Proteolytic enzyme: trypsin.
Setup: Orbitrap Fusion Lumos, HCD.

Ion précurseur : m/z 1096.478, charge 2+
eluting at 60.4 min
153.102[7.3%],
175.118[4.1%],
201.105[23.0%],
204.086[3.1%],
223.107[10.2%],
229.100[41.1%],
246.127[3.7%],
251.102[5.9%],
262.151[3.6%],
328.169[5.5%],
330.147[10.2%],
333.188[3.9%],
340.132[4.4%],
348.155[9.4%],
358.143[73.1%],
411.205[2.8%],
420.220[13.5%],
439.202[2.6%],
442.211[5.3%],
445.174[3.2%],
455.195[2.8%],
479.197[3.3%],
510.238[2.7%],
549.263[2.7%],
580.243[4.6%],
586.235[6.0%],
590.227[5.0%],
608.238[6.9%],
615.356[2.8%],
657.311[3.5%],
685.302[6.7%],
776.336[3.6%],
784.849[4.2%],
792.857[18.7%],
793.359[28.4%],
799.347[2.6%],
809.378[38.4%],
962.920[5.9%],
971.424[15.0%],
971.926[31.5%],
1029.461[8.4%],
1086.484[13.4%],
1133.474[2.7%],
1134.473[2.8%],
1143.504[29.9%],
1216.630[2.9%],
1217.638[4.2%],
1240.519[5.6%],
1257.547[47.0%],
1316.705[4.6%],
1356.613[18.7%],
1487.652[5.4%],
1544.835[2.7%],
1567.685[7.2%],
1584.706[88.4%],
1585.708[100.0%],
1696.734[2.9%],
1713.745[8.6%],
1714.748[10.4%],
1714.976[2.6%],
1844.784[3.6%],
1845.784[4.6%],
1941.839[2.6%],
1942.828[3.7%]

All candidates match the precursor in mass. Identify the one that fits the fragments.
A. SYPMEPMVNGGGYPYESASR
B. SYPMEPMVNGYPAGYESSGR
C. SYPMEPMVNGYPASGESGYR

A: SYPMEPMVNGGGYPYESASR. Totals of matched b and y ions: 22 for A, 16 for B and 16 for C.

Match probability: 99%
Labelled peaks:
175.12 y1
201.11 internal PM-CO
223.11 a2
229.10 internal PM
251.10 b2
262.15 y2
328.17 internal PMV
330.15 b3-H2O
333.19 y3
340.13 internal PME-H2O
348.16 b3
358.14 internal PME
420.22 y4
442.21 internal PMVN
455.20 internal PMEP
479.20 b4
549.26 y5
580.24 a5
586.24 internal PMEPM
590.23 b5-H2O
608.24 b5
685.30 internal PMEPMV
792.86 y15²⁺
793.36 y15²⁺ iso1
809.38 y7
962.92 y18-NH3²⁺
971.42 y18²⁺
971.93 y18²⁺ iso1
1029.46 y9
1086.48 y10
1143.50 y11
1240.52 y12-NH3
1257.55 y12
1356.61 y13
1487.65 y14
1567.69 y15-NH3
1584.71 y15
1585.71 y15 iso1
1696.73 y16-NH3
1713.75 y16
1714.75 y16 iso1
1844.78 y17
1845.78 y17 iso1
1941.84 y18
1942.83 y18 iso1